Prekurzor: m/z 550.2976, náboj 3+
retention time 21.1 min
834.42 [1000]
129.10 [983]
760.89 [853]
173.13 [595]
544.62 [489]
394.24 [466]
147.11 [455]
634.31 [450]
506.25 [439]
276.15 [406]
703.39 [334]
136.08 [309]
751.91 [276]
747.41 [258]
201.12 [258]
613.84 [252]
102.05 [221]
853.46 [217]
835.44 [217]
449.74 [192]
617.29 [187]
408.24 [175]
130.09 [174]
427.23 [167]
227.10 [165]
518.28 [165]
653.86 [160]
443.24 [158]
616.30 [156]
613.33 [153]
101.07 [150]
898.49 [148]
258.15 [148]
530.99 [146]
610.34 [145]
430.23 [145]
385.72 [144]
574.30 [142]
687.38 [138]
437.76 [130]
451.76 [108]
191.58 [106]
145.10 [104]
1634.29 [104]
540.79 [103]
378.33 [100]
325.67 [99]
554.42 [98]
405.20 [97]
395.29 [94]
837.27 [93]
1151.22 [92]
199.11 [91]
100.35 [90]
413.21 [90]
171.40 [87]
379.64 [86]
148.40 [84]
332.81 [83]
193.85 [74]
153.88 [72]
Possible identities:
1. KDVSKGSISIQTEEK 99%
Elemental formula: C69H121N19O27 | Theoretical neutral mass: 1647.8679 Da | Mass error: +1.8 ppm | Explained intensity: 64% | Protein: Semenogelin-2 (SEMG2, Q02383) | Position in protein: 307-321 | Protein's organism: Homo sapiens | Precursor neutral mass: 1647.871 Da | Order not shown by the fragments: V3-S4, K5-I8
Fragment assignments: 101.07 imm(Q), 102.05 imm(E), 129.10 y(1)-H2O, 130.09 y(1)-NH3, 147.11 y(1), 173.13 internal SI-CO, 201.12 internal SI, 227.10 b(2)-NH3, 258.15 y(2)-H2O, 276.15 y(2), 405.20 y(3), 408.24 b(8)++, 413.21 b(4)-NH3, 430.23 b(4), 443.24 b(9)-NH3++, 451.76 b(9)++, 506.25 y(4), 544.62 precursor-NH3+++, 610.34 y(11)++, 613.84 b(12)-H2O++, 616.30 y(5)-H2O, 617.29 y(5)-NH3, 634.31 y(5), 687.38 b(13)++, 703.39 y(13)++, 760.89 y(14)++, 834.42 y(7)

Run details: The sample under study is from Homo sapiens. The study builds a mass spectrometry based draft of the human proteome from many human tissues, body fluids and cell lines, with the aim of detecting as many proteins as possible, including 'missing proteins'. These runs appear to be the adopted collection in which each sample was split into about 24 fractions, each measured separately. Tandem mass spectra were obtained by HCD.